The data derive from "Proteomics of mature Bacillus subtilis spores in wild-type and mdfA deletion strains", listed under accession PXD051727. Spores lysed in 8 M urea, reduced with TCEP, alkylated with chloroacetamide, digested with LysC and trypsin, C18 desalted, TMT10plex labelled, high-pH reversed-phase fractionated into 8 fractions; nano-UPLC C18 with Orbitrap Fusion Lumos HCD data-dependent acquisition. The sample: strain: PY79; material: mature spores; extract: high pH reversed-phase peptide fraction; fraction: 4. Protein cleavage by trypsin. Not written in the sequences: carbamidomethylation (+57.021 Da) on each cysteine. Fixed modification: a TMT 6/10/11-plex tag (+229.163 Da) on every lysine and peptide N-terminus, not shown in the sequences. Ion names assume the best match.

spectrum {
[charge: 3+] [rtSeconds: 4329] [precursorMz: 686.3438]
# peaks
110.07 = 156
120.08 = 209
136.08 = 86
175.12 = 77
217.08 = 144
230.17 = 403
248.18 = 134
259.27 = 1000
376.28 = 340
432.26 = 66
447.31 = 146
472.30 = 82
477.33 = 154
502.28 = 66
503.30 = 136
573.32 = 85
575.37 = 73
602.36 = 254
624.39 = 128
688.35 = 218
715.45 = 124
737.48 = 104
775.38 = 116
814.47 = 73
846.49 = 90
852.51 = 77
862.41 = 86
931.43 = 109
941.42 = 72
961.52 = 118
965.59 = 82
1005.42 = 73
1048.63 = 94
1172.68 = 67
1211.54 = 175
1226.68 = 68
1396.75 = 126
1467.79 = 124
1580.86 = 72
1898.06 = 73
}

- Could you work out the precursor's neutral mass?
  2056.010 Da, the result of (m/z minus 1.00728) times 3.

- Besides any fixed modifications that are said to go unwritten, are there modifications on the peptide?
  No modification to report.

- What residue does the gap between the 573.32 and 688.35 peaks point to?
  Between the peaks lies a gap of 115.03, matching aspartate (D), for which the residue mass is 115.03.

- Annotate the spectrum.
  y1+ 175.12, y4+ 432.26, y5+ 503.30, y6+ 602.36, y7+ 715.45, y8+ 846.49, y9+ 961.52, b3+ 502.28, b4+ 573.32, b5+ 688.35, b6+ 775.38, b7+ 862.41, b10+ 1211.54, b8-H2O+ 931.43, imm F 120.08, cleaved tag 230.17

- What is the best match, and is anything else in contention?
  {"SQGADSSSFDMIVASGLR": 0.99}

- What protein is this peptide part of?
  Uncharacterized peptidase YqhT (yqhT, P54518), residues 173 to 190.

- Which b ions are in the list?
  b3, b4, b5, b6, b7 and b10.

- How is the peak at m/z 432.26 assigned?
  m/z 432.26, ion y4+, the last 4 residues (SGLR), charge 1+.